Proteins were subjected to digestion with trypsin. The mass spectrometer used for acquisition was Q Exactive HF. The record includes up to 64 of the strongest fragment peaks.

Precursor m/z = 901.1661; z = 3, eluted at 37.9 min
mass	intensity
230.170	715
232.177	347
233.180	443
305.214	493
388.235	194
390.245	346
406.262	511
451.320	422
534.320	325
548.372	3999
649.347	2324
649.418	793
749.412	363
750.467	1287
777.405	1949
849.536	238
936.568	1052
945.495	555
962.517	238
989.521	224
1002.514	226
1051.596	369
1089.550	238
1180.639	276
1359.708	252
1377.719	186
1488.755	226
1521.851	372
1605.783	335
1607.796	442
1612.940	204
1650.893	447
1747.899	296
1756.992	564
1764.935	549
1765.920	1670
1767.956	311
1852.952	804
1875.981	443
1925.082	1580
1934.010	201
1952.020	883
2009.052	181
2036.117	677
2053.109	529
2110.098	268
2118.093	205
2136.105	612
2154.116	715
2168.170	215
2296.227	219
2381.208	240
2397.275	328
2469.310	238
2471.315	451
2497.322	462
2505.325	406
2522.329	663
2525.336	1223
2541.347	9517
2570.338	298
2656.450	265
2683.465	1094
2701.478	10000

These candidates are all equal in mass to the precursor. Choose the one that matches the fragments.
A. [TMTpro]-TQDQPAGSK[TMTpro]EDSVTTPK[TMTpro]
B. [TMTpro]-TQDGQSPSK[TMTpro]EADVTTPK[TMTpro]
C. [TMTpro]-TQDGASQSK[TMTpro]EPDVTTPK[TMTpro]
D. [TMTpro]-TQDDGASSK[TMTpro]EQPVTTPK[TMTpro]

Choice A, [TMTpro]-TQDQPAGSK[TMTpro]EDSVTTPK[TMTpro]. Totals of matched b and y ions: 26 for A, 14 for B, 16 for C and 14 for D.

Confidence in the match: 0.99
Ions assigned: precursor 2701.478, y2 548.372, b3 649.347, b4 777.405, b11 1765.920, y13 1925.082, y4 750.467, y6 936.568, b13 1952.020, b12 1852.952, y3 649.418, b15 2154.116, y14-NH3 2036.117, b15-H2O 2136.105, y11 1756.992, b6 945.495, b1 406.262, tag ion 305.214, b10 1650.893, y1 451.320, b9 1521.851, y7 1051.596, a4 749.412, b2 534.320, b11-H2O 1747.899, y8 1180.639, b8 1089.550, y5 849.536, b7 1002.514, y16 2296.227, y15 2168.170, y9 1612.940, b13-H2O 1934.010